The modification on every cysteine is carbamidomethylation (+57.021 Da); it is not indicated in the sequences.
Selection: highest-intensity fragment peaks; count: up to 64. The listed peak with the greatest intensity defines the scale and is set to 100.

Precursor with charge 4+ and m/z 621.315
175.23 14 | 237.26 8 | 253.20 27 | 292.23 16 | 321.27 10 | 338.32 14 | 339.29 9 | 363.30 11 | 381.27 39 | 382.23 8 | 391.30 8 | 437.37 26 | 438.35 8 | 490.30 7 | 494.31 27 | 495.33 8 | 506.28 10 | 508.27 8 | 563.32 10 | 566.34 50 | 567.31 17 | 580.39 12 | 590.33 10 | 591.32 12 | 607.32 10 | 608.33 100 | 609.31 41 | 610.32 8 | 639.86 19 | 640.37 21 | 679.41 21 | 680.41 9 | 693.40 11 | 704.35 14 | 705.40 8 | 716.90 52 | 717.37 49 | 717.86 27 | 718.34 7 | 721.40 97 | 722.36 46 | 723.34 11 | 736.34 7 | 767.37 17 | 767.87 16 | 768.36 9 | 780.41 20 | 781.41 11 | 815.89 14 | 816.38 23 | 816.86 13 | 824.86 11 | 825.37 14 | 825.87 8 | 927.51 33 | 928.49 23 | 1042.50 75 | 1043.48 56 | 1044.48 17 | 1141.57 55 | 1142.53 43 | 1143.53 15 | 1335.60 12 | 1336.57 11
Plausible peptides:
1. DHQLNIIDTPGHVDFTIEVYR - 0.99
Modified residues: none
Formula: C111H168N30O35
Matched intensity: 75%
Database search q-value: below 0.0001
Protein's organism: Trichodesmium erythraeum
Matched peaks: 175.23 is y1; 338.32 is y2; 437.37 is y3; 566.34 is y4; 679.41 is y5; 780.41 is y6; 927.51 is y7; 1042.50 is y8; 1141.57 is y9; 1335.60 is y11; 716.90 is y12++; 767.37 is y13++; 825.37 is y14++; 253.20 is b2; 381.27 is b3; 494.31 is b4; 608.33 is b5; 721.40 is b6; 321.27 is y2-NH3; 815.89 is y14-H2O++; 590.33 is b5-H2O; 591.32 is b5-NH3; 704.35 is b6-NH3; 693.40 is a6; 639.86 is y10++ or b17+++; 382.23 is b3 13C; 438.35 is y3 13C; 495.33 is b4 13C; 567.31 is y4 13C; 609.31 is b5 13C; 680.41 is y5 13C; 705.40 is b6-NH3 13C; 722.36 is b6 13C; 781.41 is y6 13C; 928.49 is y7 13C; 1043.48 is y8 13C; 1142.53 is y9 13C; 1336.57 is y11 13C

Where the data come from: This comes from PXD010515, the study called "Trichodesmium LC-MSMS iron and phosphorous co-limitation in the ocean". The material is from Trichodesmium erythraeum IMS101. Conditions of this sample: strain: IMS101. Protease: trypsin. Spectra were acquired on Orbitrap Fusion. Expect fragment mass errors of up to 0.5 m/z.